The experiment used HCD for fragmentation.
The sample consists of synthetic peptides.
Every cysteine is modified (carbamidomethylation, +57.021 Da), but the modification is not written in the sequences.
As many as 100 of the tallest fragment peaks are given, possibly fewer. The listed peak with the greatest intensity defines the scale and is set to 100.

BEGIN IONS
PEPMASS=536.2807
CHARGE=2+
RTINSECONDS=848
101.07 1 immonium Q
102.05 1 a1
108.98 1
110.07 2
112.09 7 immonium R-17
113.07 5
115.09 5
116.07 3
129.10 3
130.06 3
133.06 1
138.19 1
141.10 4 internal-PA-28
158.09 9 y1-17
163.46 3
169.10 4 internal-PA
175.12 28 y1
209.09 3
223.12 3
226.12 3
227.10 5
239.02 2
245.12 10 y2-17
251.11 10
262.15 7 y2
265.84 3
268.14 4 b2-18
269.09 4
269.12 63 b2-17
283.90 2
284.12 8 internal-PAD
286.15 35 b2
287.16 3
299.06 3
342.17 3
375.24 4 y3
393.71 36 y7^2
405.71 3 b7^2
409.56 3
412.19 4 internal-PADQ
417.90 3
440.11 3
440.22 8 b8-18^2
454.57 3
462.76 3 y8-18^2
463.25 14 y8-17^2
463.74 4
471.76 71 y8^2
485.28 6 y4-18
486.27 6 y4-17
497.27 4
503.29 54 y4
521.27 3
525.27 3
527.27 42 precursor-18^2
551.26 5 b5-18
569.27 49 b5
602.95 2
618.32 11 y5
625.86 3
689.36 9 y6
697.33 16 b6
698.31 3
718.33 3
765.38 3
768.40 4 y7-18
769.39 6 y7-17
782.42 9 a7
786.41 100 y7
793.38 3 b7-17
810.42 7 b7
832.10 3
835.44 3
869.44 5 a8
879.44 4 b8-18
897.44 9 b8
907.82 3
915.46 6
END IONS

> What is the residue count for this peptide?
Residue count: 9.

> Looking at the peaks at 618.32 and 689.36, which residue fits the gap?
The match is alanine (A): gap 71.04, residue mass 71.04.

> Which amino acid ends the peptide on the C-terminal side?
R, arginine.

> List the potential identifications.
1. ERPADQLSR: very high

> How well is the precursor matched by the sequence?
Since the calculated m/z is 536.2807, the error works out to 0.0 ppm.